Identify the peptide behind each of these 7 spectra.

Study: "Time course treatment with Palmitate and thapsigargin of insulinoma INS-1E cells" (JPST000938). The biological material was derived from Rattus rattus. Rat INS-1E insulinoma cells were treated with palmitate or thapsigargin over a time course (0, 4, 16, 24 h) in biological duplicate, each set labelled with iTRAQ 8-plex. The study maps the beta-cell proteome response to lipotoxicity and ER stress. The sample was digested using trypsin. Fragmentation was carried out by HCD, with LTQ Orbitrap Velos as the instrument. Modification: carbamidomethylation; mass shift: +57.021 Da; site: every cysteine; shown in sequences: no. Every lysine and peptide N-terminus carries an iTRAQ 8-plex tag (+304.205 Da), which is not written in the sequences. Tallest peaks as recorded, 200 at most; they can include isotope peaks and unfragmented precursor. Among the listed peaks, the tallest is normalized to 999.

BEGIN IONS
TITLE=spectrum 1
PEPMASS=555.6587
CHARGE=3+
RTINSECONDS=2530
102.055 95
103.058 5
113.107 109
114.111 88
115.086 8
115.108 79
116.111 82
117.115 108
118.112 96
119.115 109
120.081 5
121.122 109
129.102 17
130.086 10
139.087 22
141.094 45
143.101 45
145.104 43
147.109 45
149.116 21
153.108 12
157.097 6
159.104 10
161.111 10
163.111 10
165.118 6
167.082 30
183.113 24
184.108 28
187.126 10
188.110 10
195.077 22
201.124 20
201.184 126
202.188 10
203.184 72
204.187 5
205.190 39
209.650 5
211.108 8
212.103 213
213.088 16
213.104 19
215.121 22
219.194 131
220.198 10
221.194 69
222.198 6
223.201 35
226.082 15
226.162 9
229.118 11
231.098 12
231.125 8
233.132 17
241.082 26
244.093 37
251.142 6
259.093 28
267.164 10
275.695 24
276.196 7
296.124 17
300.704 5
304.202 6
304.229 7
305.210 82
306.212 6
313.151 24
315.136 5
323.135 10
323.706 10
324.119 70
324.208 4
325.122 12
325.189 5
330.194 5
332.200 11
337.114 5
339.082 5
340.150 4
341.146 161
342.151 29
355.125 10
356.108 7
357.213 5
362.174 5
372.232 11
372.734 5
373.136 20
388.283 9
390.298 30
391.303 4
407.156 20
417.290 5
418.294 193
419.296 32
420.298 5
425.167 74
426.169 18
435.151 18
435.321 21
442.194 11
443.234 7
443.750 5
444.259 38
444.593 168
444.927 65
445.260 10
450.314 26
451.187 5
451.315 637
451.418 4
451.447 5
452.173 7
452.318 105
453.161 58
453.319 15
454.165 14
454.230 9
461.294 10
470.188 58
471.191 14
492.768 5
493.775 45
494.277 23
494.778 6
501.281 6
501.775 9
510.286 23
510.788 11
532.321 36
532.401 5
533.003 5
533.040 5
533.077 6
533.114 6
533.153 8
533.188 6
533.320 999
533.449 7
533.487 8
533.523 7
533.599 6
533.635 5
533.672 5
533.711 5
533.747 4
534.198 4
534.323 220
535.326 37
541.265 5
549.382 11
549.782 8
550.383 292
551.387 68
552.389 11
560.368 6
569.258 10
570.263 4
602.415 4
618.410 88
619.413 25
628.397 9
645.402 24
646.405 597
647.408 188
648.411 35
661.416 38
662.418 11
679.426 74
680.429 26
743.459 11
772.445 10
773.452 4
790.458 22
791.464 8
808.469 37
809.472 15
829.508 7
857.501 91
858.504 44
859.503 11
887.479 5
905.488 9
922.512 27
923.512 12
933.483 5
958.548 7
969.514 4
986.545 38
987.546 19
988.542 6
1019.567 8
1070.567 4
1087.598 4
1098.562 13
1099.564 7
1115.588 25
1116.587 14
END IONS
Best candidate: IDLPNEEVK - very strong
Modifications: only the fixed ones | Formula: C60[13C]14H125N17[15N]2O23 | Cleavages seen: 8 of 8 | Protein match: Synaptojanin-1 (Synj1, Q62910)
Matched peaks: 102.06 imm. E, 103.06 imm. E iso1, 113.11 reporter ion, 114.11 reporter ion, 115.11 reporter ion, 116.11 reporter ion, 117.12 reporter ion, 118.11 reporter ion, 119.12 reporter ion, 121.12 reporter ion, 184.11 internal PN-CO, 201.12 internal DL-CO, 212.10 internal PN, 213.10 internal PN iso1, 226.08 internal NE-H2O, 226.16 y1^2, 229.12 internal DL, 231.10 internal EE-CO, 241.08 internal EE-H2O, 244.09 internal NE, 259.09 internal EE, 275.70 y2^2, 276.20 y2^2 iso1, 305.21 intact tag, 306.21 intact tag iso1, 323.14 internal PNE-H2O, 325.19 internal LPN, 341.15 internal PNE, 342.15 internal PNE iso1, 355.13 internal NEE-H2O, 373.14 internal NEE, 390.30 a1, 391.30 a1 iso1, 418.29 b1, 419.30 b1 iso1, 420.30 b1 iso2, 451.32 y1, 454.23 internal LPNE, 470.19 internal PNEE, 471.19 internal PNEE iso1, 501.28 y6-H2O^2, 501.78 y6-NH3^2, 510.29 y6^2, 510.79 y6^2 iso1, 533.32 b2, 550.38 y2, 551.39 y2 iso1, 552.39 y2 iso2, 569.26 internal PNEEV, 570.26 internal PNEEV iso1, 618.41 a3, 619.41 a3 iso1, 628.40 b3-H2O, 646.41 b3, 647.41 b3 iso1, 648.41 b3 iso2, 661.42 y3-H2O, 662.42 y3-H2O iso1, 679.43 y3, 680.43 y3 iso1, 743.46 b4, 790.46 y4-H2O, 791.46 y4-H2O iso1, 808.47 y4, 809.47 y4 iso1, 829.51 a5, 857.50 b5, 858.50 b5 iso1, 859.50 b5 iso2, 905.49 y5-NH3, 922.51 y5, 923.51 y5 iso1, 958.55 a6, 969.51 b6-NH3, 986.55 b6, 987.55 b6 iso1, 988.54 b6 iso2, 1019.57 y6, 1087.60 a7, 1098.56 b7-NH3, 1099.56 b7-NH3 iso1, 1115.59 b7, 1116.59 b7 iso1

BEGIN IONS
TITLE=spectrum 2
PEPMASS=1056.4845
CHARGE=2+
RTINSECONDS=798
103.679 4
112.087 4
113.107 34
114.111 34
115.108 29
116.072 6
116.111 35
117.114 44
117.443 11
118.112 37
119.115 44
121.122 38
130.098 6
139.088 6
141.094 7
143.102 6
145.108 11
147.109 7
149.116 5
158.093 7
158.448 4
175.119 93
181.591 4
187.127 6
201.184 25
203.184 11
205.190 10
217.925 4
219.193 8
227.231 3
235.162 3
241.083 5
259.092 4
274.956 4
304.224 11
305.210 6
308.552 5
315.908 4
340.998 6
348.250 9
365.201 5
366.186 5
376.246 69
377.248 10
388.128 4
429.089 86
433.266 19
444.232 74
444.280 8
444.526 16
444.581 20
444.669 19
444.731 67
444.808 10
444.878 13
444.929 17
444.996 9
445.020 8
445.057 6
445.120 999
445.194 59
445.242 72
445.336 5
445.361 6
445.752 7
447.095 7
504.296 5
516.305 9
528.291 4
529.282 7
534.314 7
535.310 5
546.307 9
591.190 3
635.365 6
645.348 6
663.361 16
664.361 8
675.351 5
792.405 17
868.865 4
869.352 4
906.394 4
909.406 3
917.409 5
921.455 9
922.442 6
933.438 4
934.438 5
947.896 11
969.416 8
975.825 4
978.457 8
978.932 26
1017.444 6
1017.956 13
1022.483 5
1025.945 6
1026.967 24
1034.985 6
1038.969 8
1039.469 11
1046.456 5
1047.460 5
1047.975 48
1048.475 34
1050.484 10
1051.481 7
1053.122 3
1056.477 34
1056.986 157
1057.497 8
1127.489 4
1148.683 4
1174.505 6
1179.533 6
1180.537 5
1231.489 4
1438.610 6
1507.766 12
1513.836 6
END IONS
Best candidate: AGTEEEEEEEEQSRR - strong
Modifications: only the fixed ones | Formula: C76[13C]7H134N25[15N]O38 | Cleavages seen: 11 of 14 | Protein match: Proteasome assembly chaperone 1 (Psmg1, A6KPT1)
Matched peaks: 112.09 imm. R-NH3, 113.11 reporter ion, 114.11 reporter ion, 115.11 reporter ion, 116.11 reporter ion, 117.11 reporter ion, 118.11 reporter ion, 119.12 reporter ion, 121.12 reporter ion, 158.09 y1-NH3, 175.12 y1, 305.21 intact tag, 348.25 a1, 376.25 b1, 377.25 b1 iso1, 433.27 b2, 516.31 b3-H2O, 529.28 y4-NH3, 534.31 b3, 535.31 b3 iso1, 546.31 y4, 635.37 a4, 645.35 b4-H2O, 663.36 b4, 664.36 b4 iso1, 675.35 y5, 792.41 b5, 868.87 y14^2, 869.35 y14^2 iso1, 921.46 b6, 933.44 y7, 934.44 y7 iso1, 1022.48 a7, 1047.98 prec-NH3^2, 1048.48 prec-NH3^2 iso1, 1050.48 b7, 1051.48 b7 iso1, 1056.48 prec^2, 1174.51 y9-NH3, 1179.53 b8, 1180.54 b8 iso1

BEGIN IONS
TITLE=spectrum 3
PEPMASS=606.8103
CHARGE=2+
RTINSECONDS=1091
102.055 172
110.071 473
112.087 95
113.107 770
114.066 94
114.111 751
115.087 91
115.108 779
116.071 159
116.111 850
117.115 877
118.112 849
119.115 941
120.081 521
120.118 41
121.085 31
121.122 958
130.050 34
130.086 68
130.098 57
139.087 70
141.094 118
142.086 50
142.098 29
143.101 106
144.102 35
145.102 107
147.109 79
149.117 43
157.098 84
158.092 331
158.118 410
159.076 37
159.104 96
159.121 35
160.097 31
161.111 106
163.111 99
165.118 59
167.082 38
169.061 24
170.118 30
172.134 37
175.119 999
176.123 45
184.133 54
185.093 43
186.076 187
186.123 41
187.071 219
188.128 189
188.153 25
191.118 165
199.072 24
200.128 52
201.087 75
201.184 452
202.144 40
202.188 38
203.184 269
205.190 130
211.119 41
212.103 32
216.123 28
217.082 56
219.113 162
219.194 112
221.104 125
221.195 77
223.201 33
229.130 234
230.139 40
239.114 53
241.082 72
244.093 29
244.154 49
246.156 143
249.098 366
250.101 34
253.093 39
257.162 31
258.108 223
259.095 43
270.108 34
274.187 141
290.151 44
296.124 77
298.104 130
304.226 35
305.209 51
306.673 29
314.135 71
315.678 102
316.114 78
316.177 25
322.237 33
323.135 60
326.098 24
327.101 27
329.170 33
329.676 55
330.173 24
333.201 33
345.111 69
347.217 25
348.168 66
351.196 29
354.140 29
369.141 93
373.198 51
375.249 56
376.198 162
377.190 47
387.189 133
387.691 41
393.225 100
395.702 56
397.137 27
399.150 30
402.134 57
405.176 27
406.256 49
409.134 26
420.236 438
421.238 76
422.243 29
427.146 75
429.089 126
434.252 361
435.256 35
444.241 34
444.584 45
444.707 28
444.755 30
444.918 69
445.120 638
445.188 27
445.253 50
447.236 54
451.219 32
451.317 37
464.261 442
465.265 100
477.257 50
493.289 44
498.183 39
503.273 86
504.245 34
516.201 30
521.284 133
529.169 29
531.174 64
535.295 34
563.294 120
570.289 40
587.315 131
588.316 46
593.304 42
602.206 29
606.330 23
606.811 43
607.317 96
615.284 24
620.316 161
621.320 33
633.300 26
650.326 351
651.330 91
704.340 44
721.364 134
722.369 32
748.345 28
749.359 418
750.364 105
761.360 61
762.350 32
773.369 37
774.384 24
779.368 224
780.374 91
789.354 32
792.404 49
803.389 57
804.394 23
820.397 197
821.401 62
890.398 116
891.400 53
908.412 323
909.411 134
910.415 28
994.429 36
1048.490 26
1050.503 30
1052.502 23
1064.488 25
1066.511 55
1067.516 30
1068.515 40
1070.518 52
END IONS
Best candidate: EEGEAFAR - very strong
Modifications: only the fixed ones | Formula: C45[13C]7H81N14[15N]O18 | Cleavages seen: 7 of 7
Matched peaks: 102.06 imm. E, 112.09 imm. R-NH3, 113.11 reporter ion, 114.11 reporter ion, 115.11 reporter ion, 116.11 reporter ion, 117.12 reporter ion, 118.11 reporter ion, 119.12 reporter ion, 120.12 reporter ion, 121.12 reporter ion, 158.09 y1-NH3, 175.12 y1, 176.12 y1 iso1, 229.13 y2-NH3, 246.16 y2, 258.11 internal GEA, 290.15 internal AFA, 298.10 internal EGE-H2O, 305.21 intact tag, 316.11 internal EGE, 376.20 y3-NH3, 393.23 y3, 405.18 internal GEAF, 406.26 a1, 434.25 b1, 435.26 b1 iso1, 447.24 y4-NH3, 464.26 y4, 465.27 y4 iso1, 563.29 b2, 593.30 y5, 606.81 prec^2, 620.32 b3, 621.32 b3 iso1, 633.30 y6-NH3, 650.33 y6, 651.33 y6 iso1, 721.36 a4, 722.37 a4 iso1, 749.36 b4, 750.36 b4 iso1, 761.36 y7-H2O, 762.35 y7-NH3, 779.37 y7, 780.37 y7 iso1, 792.40 a5, 820.40 b5, 821.40 b5 iso1

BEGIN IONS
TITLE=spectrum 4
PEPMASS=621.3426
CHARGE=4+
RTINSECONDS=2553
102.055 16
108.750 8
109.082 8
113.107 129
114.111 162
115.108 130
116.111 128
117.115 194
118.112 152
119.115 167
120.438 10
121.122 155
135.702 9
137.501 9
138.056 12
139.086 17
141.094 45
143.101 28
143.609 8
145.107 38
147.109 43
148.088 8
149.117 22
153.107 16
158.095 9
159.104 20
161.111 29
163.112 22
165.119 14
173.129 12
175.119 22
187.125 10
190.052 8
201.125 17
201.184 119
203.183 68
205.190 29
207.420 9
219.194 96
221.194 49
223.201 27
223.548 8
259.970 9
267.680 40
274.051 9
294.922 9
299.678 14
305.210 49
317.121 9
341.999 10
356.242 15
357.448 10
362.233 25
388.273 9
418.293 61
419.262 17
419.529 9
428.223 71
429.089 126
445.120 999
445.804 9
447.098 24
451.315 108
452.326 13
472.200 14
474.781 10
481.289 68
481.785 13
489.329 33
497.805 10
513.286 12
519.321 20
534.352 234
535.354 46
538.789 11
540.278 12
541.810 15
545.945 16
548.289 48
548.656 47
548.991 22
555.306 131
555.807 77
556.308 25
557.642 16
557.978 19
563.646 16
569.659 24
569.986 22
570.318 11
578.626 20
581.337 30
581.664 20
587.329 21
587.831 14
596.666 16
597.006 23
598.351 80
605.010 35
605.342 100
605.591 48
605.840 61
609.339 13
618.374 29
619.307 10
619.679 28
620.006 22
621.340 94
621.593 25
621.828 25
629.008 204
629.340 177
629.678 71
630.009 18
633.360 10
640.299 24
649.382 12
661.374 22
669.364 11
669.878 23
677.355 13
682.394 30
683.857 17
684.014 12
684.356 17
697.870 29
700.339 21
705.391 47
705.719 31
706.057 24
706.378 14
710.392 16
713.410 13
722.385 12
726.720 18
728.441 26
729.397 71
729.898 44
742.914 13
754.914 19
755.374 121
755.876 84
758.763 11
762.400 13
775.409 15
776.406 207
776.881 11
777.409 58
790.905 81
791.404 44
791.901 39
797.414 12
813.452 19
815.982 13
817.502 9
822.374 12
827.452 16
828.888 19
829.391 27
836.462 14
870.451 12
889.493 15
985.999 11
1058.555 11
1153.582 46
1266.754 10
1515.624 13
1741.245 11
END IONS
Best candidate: GGELDISLRPDGRVDM[Oxidation]K - very strong
Modifications: oxidation on M16 | Formula: C91[13C]14H180N30[15N]2O34S | Cleavages seen: 10 of 16
Matched peaks: 102.06 imm. E, 113.11 reporter ion, 114.11 reporter ion, 115.11 reporter ion, 116.11 reporter ion, 117.12 reporter ion, 118.11 reporter ion, 119.12 reporter ion, 121.12 reporter ion, 267.68 y2-CH4SO^2, 299.68 y2^2, 305.21 intact tag, 362.23 b1, 419.26 b2, 451.32 y1, 481.29 y6-CH4SO^2, 481.79 y6-CH4SO^2 iso1, 513.29 y6^2, 534.35 y2-CH4SO, 535.35 y2-CH4SO iso1, 548.29 b3, 557.64 b13^3, 557.98 b13^3 iso1, 569.66 y12^3, 569.99 y12^3 iso1, 570.32 y12^3 iso2, 581.34 y2-NH3, 598.35 y2, 605.34 prec-CH4SO^4, 605.59 prec-CH4SO^4 iso1, 605.84 prec-CH4SO^4 iso2, 621.34 prec^4, 621.59 prec^4 iso1, 629.01 b15^3, 629.34 b15^3 iso1, 629.68 b15^3 iso2, 630.01 b15^3 iso3, 649.38 y3-CH4SO, 661.37 b4, 729.40 b11^2, 729.90 b11^2 iso1, 776.41 b5, 777.41 b5 iso1, 827.45 b13-NH3^2, 889.49 b6

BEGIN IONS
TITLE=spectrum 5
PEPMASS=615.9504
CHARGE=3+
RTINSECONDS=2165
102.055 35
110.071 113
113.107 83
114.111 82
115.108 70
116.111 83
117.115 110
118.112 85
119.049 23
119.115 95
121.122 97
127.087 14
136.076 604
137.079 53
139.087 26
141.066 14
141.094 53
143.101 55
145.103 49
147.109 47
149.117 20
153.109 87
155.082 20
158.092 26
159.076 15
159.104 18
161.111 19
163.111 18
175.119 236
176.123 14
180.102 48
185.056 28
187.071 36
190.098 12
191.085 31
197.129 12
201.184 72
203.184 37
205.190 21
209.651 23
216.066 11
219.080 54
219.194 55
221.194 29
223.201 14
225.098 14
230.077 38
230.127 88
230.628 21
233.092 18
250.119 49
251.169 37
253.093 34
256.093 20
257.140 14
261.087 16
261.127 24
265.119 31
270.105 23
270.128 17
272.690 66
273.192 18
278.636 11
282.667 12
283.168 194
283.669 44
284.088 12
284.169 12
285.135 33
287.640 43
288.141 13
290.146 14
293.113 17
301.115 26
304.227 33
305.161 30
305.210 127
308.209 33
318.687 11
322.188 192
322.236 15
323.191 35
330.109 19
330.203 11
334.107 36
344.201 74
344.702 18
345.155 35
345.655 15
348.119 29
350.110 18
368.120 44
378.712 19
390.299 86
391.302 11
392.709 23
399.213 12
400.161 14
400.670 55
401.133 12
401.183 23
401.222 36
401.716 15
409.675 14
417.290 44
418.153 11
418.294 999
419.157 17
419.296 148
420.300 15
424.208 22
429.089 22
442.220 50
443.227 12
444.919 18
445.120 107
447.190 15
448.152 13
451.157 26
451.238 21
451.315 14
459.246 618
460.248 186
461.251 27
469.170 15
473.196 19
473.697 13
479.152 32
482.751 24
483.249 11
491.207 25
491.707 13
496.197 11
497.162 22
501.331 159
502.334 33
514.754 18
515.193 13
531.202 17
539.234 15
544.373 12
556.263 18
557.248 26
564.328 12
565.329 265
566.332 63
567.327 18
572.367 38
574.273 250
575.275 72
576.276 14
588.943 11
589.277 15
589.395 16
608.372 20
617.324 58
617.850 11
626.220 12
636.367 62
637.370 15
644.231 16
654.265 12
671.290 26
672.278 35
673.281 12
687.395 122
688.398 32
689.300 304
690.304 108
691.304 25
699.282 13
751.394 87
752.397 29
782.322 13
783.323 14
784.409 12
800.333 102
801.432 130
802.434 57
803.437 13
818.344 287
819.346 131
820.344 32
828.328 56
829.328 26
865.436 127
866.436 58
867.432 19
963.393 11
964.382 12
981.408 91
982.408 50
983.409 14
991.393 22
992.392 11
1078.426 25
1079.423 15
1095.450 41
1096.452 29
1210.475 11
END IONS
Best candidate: LM[Oxidation]ADNYEDDHFR - very strong
Modifications: oxidation on M2 | Formula: C72[13C]7H116N21[15N]O27S | Cleavages seen: 11 of 11 | Protein match: ELKS/Rab6-interacting/CAST family member 1 (Erc1, Q811U3)
Matched peaks: 102.06 imm. E, 110.07 imm. H, 113.11 reporter ion, 114.11 reporter ion, 115.11 reporter ion, 116.11 reporter ion, 117.12 reporter ion, 118.11 reporter ion, 119.12 reporter ion, 121.12 reporter ion, 136.08 imm. Y, 137.08 imm. Y iso1, 158.09 y1-NH3, 159.08 internal AD-CO, 175.12 y1, 176.12 y1 iso1, 187.07 internal AD, 191.09 internal M[Oxidation]A-CO, 219.08 internal M[Oxidation]A, 225.10 internal DH-CO, 230.08 internal DN, 230.13 y3^2, 230.63 y3^2 iso1, 253.09 internal DH, 257.14 internal HF-CO, 265.12 internal YE-CO, 278.64 y4-H2O^2, 285.14 internal HF, 287.64 y4^2, 288.14 y4^2 iso1, 293.11 internal YE, 301.12 internal ADN, 305.16 y2-NH3, 305.21 intact tag, 322.19 y2, 323.19 y2 iso1, 334.11 internal M[Oxidation]AD, 345.16 y5^2, 345.66 y5^2 iso1, 368.12 internal DDH, 390.30 a1, 391.30 a1 iso1, 400.16 internal DHF, 400.67 y6-H2O^2, 409.68 y6^2, 418.29 b1, 419.30 b1 iso1, 420.30 b1 iso2, 442.22 y3-NH3, 443.23 y3-NH3 iso1, 448.15 internal M[Oxidation]ADN, 459.25 y3, 460.25 y3 iso1, 461.25 y3 iso2, 491.21 y7^2, 491.71 y7^2 iso1, 497.16 internal EDDH, 501.33 b2-CH4SO, 502.33 b2-CH4SO iso1, 515.19 internal DDHF, 556.26 y4-H2O, 557.25 y4-NH3, 565.33 b2, 566.33 b2 iso1, 567.33 b2 iso2, 572.37 b3-CH4SO, 574.27 y4, 575.28 y4 iso1, 576.28 y4 iso2, 608.37 a3, 636.37 b3, 637.37 b3 iso1, 671.29 y5-H2O, 672.28 y5-NH3, 673.28 y5-NH3 iso1, 687.40 b4-CH4SO, 688.40 b4-CH4SO iso1, 689.30 y5, 690.30 y5 iso1, 691.30 y5 iso2, 751.39 b4, 752.40 b4 iso1, 800.33 y6-H2O, 801.43 b5-CH4SO, 802.43 b5-CH4SO iso1, 803.44 b5-CH4SO iso2, 818.34 y6, 819.35 y6 iso1, 820.34 y6 iso2, 865.44 b5, 866.44 b5 iso1, 867.43 b5 iso2, 963.39 y7-H2O, 964.38 y7-NH3, 981.41 y7, 982.41 y7 iso1, 983.41 y7 iso2, 1078.43 y8-NH3, 1079.42 y8-NH3 iso1, 1095.45 y8, 1096.45 y8 iso1, 1210.48 y9

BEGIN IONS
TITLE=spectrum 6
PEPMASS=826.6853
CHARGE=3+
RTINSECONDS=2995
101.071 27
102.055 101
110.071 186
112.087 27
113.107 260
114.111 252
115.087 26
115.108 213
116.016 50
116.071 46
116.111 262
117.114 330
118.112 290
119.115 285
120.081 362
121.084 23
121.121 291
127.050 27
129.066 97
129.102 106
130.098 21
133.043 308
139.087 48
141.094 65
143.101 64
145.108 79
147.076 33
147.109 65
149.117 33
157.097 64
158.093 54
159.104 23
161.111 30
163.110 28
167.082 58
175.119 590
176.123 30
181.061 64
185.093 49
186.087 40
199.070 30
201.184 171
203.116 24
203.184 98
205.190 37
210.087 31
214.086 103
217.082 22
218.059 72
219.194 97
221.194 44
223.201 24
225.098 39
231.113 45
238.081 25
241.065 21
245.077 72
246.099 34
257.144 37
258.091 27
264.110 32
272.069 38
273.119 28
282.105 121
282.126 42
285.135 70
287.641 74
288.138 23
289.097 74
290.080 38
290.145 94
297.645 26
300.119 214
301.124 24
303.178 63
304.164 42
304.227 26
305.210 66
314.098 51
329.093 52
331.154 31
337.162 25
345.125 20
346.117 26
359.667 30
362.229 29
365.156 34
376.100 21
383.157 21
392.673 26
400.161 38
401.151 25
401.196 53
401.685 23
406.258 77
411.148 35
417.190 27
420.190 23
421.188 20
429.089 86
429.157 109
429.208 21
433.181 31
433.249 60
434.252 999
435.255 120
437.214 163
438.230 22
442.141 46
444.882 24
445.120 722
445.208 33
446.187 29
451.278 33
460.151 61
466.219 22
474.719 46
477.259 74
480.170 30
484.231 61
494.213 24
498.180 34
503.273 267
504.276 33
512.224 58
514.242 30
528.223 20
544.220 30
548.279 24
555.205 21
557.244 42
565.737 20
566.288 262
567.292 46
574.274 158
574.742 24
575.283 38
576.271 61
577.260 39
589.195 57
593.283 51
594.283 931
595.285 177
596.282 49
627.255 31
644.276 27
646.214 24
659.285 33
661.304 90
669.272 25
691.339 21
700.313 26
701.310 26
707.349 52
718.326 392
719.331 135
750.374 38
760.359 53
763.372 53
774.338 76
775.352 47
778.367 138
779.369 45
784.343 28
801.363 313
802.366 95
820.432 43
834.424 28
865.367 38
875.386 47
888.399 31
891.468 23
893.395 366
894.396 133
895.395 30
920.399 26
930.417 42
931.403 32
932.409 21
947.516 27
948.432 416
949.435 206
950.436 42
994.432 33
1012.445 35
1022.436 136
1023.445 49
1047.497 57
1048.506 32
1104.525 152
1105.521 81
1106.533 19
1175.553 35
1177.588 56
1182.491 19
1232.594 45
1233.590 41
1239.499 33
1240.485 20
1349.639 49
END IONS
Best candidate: ECPSDECGAGVFM[Oxidation]GSHFDR - very strong
Modifications: oxidation on M13 | Formula: C95[13C]7H152N29[15N]O36S3 | Cleavages seen: 15 of 18
Matched peaks: 101.07 internal GA-CO, 102.06 imm. E, 110.07 imm. H, 112.09 imm. R-NH3, 113.11 reporter ion, 114.11 reporter ion, 115.11 reporter ion, 116.11 reporter ion, 117.11 reporter ion, 118.11 reporter ion, 119.12 reporter ion, 121.12 reporter ion, 129.07 internal GA, 129.10 internal GV-CO, 133.04 imm. C(cam), 157.10 internal GV, 158.09 y1-NH3, 167.08 internal PS-H2O, 175.12 y1, 176.12 y1 iso1, 185.09 internal PS, 186.09 internal GAG, 217.08 internal DE-CO, 218.06 internal CG, 225.10 internal SH, 245.08 internal DE, 257.14 internal HF-CO, 258.09 internal CP, 272.07 internal EC-H2O, 273.12 y2-NH3, 282.11 internal PSD-H2O, 285.14 internal HF, 287.64 y4^2, 288.14 y4^2 iso1, 289.10 internal CGA, 290.08 internal EC, 290.15 y2, 300.12 internal PSD, 301.12 internal PSD iso1, 304.16 internal GVF, 305.21 intact tag, 331.15 y5^2, 345.13 internal CPS, 346.12 internal CGAG, 359.67 y6^2, 400.16 internal HFD, 406.26 a1, 420.19 y3-NH3, 429.16 internal PSDE, 433.18 y7^2, 434.25 b1, 435.26 b1 iso1, 437.21 y3, 460.15 internal CPSD, 557.24 y4-NH3, 566.29 a2, 567.29 a2 iso1, 574.27 y4, 575.28 y4 iso1, 576.27 b2-H2O, 589.20 internal PSDEC, 594.28 b2, 595.29 b2 iso1, 596.28 b2 iso2, 644.28 y5-NH3, 646.21 internal PSDECG, 661.30 y5, 691.34 b3, 700.31 y6-H2O, 701.31 y6-NH3, 718.33 y6, 719.33 y6 iso1, 750.37 a4, 760.36 b4-H2O, 778.37 b4, 779.37 b4 iso1, 801.36 y7-CH4SO, 802.37 y7-CH4SO iso1, 865.37 y7, 875.39 b5-H2O, 893.40 b5, 894.40 b5 iso1, 895.40 b5 iso2, 948.43 y8-CH4SO, 949.44 y8-CH4SO iso1, 950.44 y8-CH4SO iso2, 994.43 y8-H2O, 1012.45 y8, 1022.44 b6, 1023.45 b6 iso1, 1047.50 y9-CH4SO, 1048.51 y9-CH4SO iso1, 1104.53 y10-CH4SO, 1105.52 y10-CH4SO iso1, 1106.53 y10-CH4SO iso2, 1175.55 y11-CH4SO, 1232.59 y12-CH4SO, 1233.59 y12-CH4SO iso1, 1239.50 b8, 1240.49 b8 iso1

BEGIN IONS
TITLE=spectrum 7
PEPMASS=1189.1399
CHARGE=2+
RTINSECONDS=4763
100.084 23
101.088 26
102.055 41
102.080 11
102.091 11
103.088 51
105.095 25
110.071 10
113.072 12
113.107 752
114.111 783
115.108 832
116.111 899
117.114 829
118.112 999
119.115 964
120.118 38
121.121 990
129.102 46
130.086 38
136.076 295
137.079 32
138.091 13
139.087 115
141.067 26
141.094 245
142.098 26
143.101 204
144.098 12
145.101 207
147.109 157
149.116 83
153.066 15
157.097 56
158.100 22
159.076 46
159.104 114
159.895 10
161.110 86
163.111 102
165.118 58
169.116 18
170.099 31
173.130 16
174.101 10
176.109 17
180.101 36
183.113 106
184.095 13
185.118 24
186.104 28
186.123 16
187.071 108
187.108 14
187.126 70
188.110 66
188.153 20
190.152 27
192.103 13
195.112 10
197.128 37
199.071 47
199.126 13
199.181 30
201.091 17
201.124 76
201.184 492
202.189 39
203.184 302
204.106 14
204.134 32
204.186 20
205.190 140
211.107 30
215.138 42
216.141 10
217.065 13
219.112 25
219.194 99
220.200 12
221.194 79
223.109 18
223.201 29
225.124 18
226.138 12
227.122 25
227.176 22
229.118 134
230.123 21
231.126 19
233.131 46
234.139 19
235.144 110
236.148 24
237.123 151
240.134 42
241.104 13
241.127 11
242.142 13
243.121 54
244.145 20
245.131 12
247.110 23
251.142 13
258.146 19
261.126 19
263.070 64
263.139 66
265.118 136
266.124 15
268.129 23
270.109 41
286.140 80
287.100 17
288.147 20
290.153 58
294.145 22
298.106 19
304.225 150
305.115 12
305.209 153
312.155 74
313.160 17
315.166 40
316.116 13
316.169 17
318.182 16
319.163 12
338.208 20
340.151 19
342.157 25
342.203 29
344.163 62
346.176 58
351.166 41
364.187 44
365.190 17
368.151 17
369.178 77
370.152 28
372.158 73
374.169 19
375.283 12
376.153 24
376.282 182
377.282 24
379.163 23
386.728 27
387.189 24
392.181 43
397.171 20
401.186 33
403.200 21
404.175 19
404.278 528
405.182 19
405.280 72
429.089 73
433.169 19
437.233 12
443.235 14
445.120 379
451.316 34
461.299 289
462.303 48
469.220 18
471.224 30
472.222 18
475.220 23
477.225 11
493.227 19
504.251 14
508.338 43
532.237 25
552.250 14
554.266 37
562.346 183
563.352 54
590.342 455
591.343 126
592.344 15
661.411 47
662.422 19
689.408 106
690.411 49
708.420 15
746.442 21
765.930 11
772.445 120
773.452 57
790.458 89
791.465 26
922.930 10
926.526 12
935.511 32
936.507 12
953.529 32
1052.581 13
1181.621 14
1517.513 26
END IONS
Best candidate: VGEVTYVELLM[Oxidation]DAEGK - very strong
Modifications: oxidation on M11 | Formula: C91[13C]14H173N23[15N]2O34S | Cleavages seen: 11 of 15 | Protein match: Heterogeneous nuclear ribonucleoprotein M (Hnrnpm, Q62826)
Matched peaks: 102.06 imm. E, 113.11 reporter ion, 114.11 reporter ion, 115.11 reporter ion, 116.11 reporter ion, 117.11 reporter ion, 118.11 reporter ion, 119.12 reporter ion, 120.12 reporter ion, 121.12 reporter ion, 136.08 imm. Y, 137.08 imm. Y iso1, 268.13 internal GEV-H2O, 286.14 internal GEV, 298.11 internal DAE-H2O, 305.21 intact tag, 316.12 internal DAE, 342.20 internal VEL, 346.18 internal VTY-H2O, 364.19 internal VTY, 365.19 internal VTY iso1, 374.17 internal YVE-H2O, 376.15 internal LM[Oxidation]D, 376.28 a1, 377.28 a1 iso1, 387.19 internal GEVT, 392.18 internal YVE, 404.28 b1, 405.28 b1 iso1, 451.32 y1, 461.30 b2, 462.30 b2 iso1, 493.23 internal EVTY, 508.34 y2, 562.35 a3, 563.35 a3 iso1, 590.34 b3, 591.34 b3 iso1, 592.34 b3 iso2, 661.41 a4, 662.42 a4 iso1, 689.41 b4, 690.41 y4-H2O, 708.42 y4, 772.45 b5-H2O, 773.45 b5-H2O iso1, 790.46 b5, 791.47 b5 iso1, 935.51 b6-H2O, 936.51 b6-H2O iso1, 953.53 b6, 1052.58 b7, 1181.62 b8